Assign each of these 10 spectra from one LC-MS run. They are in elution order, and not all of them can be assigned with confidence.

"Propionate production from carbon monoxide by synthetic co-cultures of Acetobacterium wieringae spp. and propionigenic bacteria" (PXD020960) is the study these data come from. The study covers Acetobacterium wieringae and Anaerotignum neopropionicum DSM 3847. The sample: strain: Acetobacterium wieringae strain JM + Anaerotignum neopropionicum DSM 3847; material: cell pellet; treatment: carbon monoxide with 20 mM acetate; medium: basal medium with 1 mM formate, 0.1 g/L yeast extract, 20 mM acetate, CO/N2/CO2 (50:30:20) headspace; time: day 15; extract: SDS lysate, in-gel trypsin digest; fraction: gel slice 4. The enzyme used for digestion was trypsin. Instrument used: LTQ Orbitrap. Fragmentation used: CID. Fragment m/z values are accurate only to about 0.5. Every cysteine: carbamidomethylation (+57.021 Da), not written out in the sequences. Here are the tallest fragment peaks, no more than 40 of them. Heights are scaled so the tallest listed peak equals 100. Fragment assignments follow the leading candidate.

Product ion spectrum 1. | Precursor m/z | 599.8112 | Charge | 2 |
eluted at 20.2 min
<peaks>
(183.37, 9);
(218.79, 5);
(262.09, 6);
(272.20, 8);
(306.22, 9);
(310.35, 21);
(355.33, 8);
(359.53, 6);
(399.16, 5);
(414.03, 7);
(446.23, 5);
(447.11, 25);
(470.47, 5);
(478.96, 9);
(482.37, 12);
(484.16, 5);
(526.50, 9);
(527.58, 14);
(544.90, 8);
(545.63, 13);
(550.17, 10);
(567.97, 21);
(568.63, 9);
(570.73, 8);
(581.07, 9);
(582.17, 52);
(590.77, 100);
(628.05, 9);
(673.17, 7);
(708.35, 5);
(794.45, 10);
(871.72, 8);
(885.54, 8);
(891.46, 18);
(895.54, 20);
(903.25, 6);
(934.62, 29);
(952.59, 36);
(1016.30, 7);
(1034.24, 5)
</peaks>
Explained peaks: [(310.35, "y2"), (794.45, "y7"), (895.54, "y8"), (952.59, "y9"), (526.50, "y10^2"), (934.62, "y9-H2O"), (590.77, "parent-H2O^2")]
Proposed sequence: M[+15.9949]VGTTAQLAYK - leaning, 80%; alternatively something else - doubtful, 20%

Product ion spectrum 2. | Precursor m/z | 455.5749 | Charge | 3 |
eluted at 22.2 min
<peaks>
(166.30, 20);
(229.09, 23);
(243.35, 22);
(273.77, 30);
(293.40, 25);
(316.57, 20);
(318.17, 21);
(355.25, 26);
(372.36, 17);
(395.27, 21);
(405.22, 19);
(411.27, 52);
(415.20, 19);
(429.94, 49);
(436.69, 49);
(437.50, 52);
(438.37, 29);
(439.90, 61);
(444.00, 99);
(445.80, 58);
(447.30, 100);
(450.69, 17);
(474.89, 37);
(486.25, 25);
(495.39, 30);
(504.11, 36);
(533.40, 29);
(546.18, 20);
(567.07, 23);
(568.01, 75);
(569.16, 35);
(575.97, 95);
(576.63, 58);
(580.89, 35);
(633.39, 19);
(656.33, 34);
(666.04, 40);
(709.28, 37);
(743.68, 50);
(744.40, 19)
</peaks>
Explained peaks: [(546.18, "y5"), (709.28, "y6"), (355.25, "y6^2"), (575.97, "y10^2"), (656.33, "b6"), (445.80, "b8^2"), (495.39, "b9^2"), (395.27, "b4-H2O"), (436.69, "b8-H2O^2"), (486.25, "b9-H2O^2")]
Proposed sequence: TLTPDQYAVTQK - leaning, 70%; alternatively something else - doubtful, 30%

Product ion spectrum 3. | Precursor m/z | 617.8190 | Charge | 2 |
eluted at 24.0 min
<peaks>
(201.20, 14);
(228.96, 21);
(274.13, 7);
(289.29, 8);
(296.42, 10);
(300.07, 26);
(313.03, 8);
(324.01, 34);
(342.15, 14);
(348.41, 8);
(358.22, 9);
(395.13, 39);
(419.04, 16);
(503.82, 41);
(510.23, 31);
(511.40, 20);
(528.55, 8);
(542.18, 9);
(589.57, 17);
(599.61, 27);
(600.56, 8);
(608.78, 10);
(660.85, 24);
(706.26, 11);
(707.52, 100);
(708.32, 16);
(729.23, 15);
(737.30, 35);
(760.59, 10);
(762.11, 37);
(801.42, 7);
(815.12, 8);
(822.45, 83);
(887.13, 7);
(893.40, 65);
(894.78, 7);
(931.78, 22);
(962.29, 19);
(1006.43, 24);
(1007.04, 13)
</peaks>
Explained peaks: [(348.41, "y3"), (707.52, "y6"), (822.45, "y7"), (893.40, "y8"), (1006.43, "y9"), (503.82, "y9^2"), (228.96, "b2"), (342.15, "b3"), (324.01, "b3-H2O"), (395.13, "b4-H2O"), (510.23, "b5-H2O"), (706.26, "b7-H2O"), (201.20, "a2"), (608.78, "parent-H2O^2")]
Proposed sequence: EVLADPVYNSK - confident, 98%
Modified residues: none | Theoretical neutral mass: 1233.6241 Da | Taxon: Anaerotignum neopropionicum

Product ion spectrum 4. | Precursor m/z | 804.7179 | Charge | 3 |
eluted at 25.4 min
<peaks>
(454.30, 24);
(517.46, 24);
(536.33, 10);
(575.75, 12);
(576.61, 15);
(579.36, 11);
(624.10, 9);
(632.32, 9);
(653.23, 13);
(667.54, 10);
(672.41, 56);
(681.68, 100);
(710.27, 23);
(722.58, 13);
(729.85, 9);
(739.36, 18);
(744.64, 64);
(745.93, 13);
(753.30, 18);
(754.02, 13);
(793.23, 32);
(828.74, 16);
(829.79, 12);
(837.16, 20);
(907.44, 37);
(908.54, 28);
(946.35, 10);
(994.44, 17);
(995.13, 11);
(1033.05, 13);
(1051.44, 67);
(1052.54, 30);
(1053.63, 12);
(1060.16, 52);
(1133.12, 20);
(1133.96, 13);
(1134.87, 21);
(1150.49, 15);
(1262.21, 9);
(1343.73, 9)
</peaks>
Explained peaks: [(579.36, "y5"), (739.36, "y6"), (994.44, "y9"), (1051.44, "y10"), (1150.49, "y11"), (575.75, "y11^2"), (536.33, "b5"), (681.68, "b14^2"), (710.27, "b15^2"), (1343.73, "b14-H2O"), (672.41, "b14-H2O^2"), (454.30, "b9^2 or y8^2"), (744.64, "b16-H2O^2 or y15-H2O^2"), (753.30, "y15^2 or b16^2"), (907.44, "y8 or b9"), (946.35, "b20^2 or b10-H2O"), (1060.16, "y21^2 or b22^2"), (1052.54, "y10 M+1")]
Proposed sequence: HVGEIEGANGIGQVGSPACGDIM[+15.9949]K - confident, 99%
Modified residues: oxidation on M23 | Theoretical neutral mass: 2411.1209 Da | Taxon: Acetobacterium wieringae

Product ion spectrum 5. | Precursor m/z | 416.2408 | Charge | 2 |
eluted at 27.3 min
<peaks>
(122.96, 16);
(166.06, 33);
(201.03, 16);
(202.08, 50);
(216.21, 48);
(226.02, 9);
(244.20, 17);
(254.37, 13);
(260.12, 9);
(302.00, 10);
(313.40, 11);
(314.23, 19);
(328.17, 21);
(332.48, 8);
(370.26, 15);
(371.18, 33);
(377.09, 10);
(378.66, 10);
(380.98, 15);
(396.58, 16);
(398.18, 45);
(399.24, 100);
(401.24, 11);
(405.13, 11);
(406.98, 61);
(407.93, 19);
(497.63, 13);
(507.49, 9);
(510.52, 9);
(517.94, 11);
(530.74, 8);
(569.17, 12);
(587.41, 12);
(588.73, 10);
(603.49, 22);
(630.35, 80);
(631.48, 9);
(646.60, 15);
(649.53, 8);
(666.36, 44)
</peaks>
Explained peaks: none made
Proposed sequence: not identified

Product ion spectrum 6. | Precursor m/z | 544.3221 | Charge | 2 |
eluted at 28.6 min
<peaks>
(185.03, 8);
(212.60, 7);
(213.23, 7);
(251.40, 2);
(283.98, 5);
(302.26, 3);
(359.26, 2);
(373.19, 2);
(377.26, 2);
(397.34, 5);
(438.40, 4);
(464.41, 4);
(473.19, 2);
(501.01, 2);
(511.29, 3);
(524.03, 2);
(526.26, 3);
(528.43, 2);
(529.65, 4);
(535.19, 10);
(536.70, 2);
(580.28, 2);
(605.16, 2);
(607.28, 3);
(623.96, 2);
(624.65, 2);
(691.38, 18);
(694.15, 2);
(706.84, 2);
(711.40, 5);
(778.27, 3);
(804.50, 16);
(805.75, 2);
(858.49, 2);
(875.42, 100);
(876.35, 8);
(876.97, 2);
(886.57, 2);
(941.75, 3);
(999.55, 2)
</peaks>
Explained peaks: [(377.26, "y3"), (464.41, "y4"), (691.38, "y6"), (804.50, "y7"), (875.42, "y8"), (438.40, "y8^2"), (213.23, "b2"), (397.34, "b4"), (511.29, "b5"), (624.65, "b6"), (711.40, "b7"), (941.75, "b9"), (359.26, "y3-H2O"), (858.49, "y8-NH3"), (607.28, "b6-NH3"), (185.03, "a2"), (535.19, "parent-H2O^2"), (876.35, "y8 M+1")]
Proposed sequence: VIAINISETK - confident, 98%
Modified residues: none | Theoretical neutral mass: 1086.6285 Da

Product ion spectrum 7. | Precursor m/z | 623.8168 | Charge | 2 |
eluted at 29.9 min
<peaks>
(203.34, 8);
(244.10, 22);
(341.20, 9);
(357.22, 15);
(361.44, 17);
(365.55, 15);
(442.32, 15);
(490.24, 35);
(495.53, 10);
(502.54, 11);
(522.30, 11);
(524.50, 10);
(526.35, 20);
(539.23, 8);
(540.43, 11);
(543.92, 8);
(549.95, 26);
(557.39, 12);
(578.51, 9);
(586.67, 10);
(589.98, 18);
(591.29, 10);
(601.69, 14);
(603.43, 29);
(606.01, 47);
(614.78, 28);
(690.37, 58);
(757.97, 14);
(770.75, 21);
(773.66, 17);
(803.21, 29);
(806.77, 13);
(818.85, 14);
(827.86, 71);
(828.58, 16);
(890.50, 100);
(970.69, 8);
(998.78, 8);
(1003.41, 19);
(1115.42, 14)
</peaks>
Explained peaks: [(490.24, "y4"), (603.43, "y5"), (690.37, "y6"), (890.50, "y8"), (502.54, "y9^2"), (244.10, "b2"), (357.22, "b3"), (557.39, "b5"), (539.23, "b5-H2O"), (614.78, "parent-H2O^2")]
Proposed sequence: NEISLSLEEGR - confident, 99%
Modified residues: none | Theoretical neutral mass: 1245.6201 Da

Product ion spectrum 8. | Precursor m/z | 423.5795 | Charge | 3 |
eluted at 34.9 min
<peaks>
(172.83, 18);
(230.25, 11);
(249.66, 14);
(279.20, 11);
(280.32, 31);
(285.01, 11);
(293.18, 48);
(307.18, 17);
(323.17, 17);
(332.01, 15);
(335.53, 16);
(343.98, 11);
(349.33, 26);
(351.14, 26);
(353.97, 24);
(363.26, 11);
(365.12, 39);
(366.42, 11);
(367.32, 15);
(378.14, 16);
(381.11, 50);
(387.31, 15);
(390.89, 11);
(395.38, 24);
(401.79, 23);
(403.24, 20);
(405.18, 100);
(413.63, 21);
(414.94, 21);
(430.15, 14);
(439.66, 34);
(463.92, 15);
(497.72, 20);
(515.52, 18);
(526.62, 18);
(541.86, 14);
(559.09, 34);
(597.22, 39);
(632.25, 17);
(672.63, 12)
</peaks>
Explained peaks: none made
Proposed sequence: unknown

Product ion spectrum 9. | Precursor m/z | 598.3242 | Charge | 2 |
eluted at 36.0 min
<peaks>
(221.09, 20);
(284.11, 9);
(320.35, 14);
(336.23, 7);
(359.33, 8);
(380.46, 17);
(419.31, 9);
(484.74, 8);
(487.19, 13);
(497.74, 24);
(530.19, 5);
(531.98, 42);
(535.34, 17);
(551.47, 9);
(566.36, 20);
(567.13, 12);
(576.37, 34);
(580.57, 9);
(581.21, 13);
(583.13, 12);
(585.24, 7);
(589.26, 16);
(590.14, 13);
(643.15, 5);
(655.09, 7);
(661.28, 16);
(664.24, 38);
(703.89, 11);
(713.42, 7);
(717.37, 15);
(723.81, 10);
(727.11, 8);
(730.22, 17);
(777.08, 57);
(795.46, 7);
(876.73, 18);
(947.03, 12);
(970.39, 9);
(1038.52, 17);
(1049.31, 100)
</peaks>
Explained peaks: [(535.34, "y4"), (664.24, "y5"), (777.08, "y6"), (419.31, "b4"), (531.98, "b5"), (661.28, "b6"), (1049.31, "b9"), (643.15, "b6-H2O"), (221.09, "a2"), (589.26, "parent-H2O^2")]
Proposed sequence: TFAVLEM[+15.9949]IQK - fairly confident, 95%
Modified residues: oxidation on M7 | Theoretical neutral mass: 1194.6318 Da | Taxon: Acetobacterium wieringae

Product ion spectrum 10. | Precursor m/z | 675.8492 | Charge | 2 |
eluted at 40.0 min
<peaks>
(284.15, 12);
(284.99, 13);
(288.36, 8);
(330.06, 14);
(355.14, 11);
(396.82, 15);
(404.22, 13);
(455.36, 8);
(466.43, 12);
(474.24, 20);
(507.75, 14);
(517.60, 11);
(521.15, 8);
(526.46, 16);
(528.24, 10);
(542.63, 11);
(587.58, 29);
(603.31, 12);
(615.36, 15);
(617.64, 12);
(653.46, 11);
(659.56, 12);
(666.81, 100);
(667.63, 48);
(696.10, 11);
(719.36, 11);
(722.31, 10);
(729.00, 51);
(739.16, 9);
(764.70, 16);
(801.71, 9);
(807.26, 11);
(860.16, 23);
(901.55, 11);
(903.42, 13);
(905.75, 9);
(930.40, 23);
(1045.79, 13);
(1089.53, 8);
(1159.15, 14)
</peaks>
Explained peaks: [(288.36, "y2"), (474.24, "y4"), (587.58, "y5"), (801.71, "y7"), (404.22, "b3-NH3"), (930.40, "b8-H2O or y8"), (666.81, "parent-H2O^2")]
Proposed sequence: QEYETLLADIR - tentative, 60%; alternatively something else - tentative, 40%